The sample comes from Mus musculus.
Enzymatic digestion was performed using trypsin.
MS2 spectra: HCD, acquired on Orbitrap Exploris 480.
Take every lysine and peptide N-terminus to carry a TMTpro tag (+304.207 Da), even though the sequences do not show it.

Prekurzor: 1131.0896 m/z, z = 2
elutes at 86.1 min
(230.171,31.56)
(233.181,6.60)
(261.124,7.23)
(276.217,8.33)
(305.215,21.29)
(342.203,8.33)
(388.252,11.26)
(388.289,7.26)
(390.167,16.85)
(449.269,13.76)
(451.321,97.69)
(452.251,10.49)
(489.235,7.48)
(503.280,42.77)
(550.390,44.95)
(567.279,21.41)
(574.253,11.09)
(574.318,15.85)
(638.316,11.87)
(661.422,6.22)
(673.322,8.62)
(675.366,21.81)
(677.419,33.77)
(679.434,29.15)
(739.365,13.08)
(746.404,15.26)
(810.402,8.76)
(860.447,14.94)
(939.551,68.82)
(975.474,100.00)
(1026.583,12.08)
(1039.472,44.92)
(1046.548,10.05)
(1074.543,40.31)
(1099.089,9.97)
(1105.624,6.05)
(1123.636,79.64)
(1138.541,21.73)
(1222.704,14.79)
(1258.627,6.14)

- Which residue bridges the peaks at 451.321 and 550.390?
  Delta = 99.069; match: valine (V) (residue mass 99.068).

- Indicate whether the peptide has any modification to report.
  Yes. Modification list: oxidation on M1.

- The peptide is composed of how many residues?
  Number of residues: 15.

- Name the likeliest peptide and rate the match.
  M[+15.9949]DATANDVPSPYEVK (prob. 99%)

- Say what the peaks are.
  451.321,y_1
550.390,y_2
679.434,y_3
939.551,y_5
1026.583,y_6
1123.636,y_7
1222.704,y_8
452.251,b_1
567.279,b_2
638.316,b_3
739.365,b_4
810.402,b_5
1039.472,b_7
1138.541,b_8
661.422,y_3-18
1105.624,y_7-18
503.280,b_2-64
574.318,b_3-64
675.366,b_4-64
746.404,b_5-64
860.447,b_6-64
975.474,b_7-64
1074.543,b_8-64
1258.627,b_10-64
1099.089,prec-64^2+
261.124,PY internal
390.167,PYE internal
489.235,PYEV internal
574.253,PSPYE internal
673.322,PSPYEV internal
305.215,whole tag

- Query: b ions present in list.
  b1, b2, b3, b4, b5, b7 and b8.

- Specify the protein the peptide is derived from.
  Protein disulfide-isomerase A3 (Pdia3, P27773), residues 434 to 448.

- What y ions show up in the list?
  y1, y2, y3, y5, y6, y7 and y8.